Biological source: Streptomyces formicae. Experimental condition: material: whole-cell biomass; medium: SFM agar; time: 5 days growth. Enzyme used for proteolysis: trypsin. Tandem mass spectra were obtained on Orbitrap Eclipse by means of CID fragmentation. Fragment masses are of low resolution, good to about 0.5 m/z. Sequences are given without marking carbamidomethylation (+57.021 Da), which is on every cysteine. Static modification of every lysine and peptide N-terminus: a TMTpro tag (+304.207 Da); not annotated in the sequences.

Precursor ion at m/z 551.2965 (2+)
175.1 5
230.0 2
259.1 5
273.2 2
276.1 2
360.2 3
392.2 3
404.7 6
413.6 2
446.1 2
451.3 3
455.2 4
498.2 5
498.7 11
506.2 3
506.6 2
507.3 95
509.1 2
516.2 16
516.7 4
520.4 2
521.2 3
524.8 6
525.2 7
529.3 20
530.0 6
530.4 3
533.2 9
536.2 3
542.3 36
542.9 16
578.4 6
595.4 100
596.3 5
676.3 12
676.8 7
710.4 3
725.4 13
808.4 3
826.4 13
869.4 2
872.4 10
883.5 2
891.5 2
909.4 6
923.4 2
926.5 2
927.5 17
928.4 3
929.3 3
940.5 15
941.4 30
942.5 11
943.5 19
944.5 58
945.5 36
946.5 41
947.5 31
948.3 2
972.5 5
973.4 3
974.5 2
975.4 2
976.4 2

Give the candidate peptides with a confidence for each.
  SDAFTTR (0.99)

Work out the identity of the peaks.
175.1 (y1), 276.1 (y2), 360.2 (y3-17), 392.2 (b1), 506.2 (y4-18), 507.3 (b2), 542.3 (prec-18^2), 595.4 (y5), 596.3 (y5 M+1), 710.4 (y6), 725.4 (b4), 808.4 (b5-18), 826.4 (b5), 909.4 (b6-18), 927.5 (b6), 928.4 (b6 M+1)

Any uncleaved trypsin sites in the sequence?
Missed cleavages: none.

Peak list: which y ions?
y1, y2, y5 and y6.

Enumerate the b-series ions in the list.
b1, b2, b4, b5 and b6.

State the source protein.
UPF0047 protein Bsu YugU (KY5_0505c, A0A291Q1X1), residues 2 to 8.